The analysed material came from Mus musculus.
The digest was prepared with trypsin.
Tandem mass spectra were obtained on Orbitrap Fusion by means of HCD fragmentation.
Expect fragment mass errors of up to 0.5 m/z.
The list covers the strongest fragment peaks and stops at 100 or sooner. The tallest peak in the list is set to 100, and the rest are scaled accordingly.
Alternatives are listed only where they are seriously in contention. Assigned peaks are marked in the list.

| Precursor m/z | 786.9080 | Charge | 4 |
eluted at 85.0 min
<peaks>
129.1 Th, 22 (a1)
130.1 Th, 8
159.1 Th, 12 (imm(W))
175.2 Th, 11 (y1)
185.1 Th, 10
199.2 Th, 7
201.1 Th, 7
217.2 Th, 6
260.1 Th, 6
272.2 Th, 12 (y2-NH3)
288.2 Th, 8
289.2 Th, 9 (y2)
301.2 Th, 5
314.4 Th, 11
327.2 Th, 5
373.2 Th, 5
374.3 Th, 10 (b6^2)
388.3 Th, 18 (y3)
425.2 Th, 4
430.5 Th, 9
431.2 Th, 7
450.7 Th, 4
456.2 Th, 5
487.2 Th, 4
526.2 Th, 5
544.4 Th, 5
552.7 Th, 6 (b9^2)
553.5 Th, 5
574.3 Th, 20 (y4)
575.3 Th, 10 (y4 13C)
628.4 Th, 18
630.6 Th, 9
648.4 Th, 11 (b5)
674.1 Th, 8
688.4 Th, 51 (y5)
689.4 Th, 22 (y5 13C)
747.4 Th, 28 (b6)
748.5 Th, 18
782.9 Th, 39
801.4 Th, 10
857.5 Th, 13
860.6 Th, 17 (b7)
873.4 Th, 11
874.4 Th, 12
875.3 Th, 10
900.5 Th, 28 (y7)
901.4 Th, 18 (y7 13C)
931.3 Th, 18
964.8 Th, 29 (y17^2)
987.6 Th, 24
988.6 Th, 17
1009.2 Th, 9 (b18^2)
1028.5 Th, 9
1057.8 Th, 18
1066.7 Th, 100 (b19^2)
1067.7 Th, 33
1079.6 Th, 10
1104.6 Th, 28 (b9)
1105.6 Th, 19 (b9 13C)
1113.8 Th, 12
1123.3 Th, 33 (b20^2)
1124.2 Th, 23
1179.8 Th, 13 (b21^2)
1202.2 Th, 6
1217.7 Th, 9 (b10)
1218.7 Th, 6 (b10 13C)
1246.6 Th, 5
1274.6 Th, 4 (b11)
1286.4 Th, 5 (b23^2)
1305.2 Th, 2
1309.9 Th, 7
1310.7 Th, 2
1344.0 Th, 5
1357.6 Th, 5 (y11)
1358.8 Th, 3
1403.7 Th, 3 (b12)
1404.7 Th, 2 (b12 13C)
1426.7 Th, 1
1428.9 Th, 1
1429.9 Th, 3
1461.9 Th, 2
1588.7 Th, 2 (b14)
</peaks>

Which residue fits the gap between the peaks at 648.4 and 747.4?
With a residue mass of 99.1, valine (V) matches the gap of 99.0.

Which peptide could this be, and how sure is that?
RYTLNVLEDLGEGQKANDDIIVNWVNR
Reliability: 0.99
Other contenders: nothing close

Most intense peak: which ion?
Peak at m/z 1066.7, assigned b19^2: the first 19 residues (RYTLNVLEDLGEGQKANDD), charge 2+.

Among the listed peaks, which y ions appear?
y1, y2, y3, y4, y5, y7, y11 and y17.

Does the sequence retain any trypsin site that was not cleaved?
Yes: after R1 and K15 (2 in all).